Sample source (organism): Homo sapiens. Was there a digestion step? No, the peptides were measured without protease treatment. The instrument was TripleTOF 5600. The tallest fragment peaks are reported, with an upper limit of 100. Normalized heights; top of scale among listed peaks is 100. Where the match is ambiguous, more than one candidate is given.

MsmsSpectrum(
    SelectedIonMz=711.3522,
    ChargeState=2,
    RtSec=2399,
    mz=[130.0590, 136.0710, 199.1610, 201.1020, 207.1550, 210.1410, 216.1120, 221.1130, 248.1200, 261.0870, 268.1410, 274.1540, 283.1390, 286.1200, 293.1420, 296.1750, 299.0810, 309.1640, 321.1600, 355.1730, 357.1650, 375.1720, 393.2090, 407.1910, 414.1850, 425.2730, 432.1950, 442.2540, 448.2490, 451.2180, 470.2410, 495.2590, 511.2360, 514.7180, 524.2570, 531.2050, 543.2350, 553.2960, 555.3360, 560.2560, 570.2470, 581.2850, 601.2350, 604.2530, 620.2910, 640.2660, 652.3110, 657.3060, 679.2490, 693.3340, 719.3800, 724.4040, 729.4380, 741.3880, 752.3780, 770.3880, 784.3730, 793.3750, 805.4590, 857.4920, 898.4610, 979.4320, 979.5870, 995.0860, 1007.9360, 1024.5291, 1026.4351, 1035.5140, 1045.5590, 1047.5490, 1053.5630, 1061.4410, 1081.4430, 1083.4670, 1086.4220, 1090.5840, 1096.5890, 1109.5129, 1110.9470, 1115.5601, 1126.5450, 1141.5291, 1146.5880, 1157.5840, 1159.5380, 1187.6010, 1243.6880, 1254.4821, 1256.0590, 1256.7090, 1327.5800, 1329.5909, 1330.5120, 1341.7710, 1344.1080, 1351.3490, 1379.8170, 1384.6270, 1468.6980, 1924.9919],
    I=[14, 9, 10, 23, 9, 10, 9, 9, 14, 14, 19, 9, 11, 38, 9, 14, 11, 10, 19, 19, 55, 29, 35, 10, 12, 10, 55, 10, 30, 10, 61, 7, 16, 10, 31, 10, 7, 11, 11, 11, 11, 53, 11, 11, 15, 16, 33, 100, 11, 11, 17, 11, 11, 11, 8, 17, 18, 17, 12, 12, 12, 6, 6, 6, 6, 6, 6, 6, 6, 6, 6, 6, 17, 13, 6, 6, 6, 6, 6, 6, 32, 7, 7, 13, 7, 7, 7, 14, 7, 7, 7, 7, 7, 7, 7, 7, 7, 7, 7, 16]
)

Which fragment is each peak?
y2-17 at 261.0870, y3 at 375.1720, b4 at 393.2090, y4-18 at 414.1850, y4 at 432.1950, PQGPM internal at 511.2360, b5 at 524.2570, y5-17 at 543.2350, y5 at 560.2560, b6 at 581.2850, y6-17 at 640.2660, b7 at 652.3110, y6 at 657.3060, y7 at 770.3880, y9 at 898.4610, b11 at 1047.5490, y11-17 at 1109.5129, y11 at 1126.5450

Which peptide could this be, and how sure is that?
- [Gln->pyro-Glu]-QALPMGALPQGPMQ (0.99)

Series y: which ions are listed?
y3, y4, y5, y6, y7, y9 and y11.

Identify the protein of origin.
HLA class II histocompatibility antigen gamma chain (CD74, P04233), residues 116 to 129.

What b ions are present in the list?
b4, b5, b6, b7 and b11.

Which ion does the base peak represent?
m/z 657.3060: y6, the last 6 residues (PQGPMQ), charge 1+.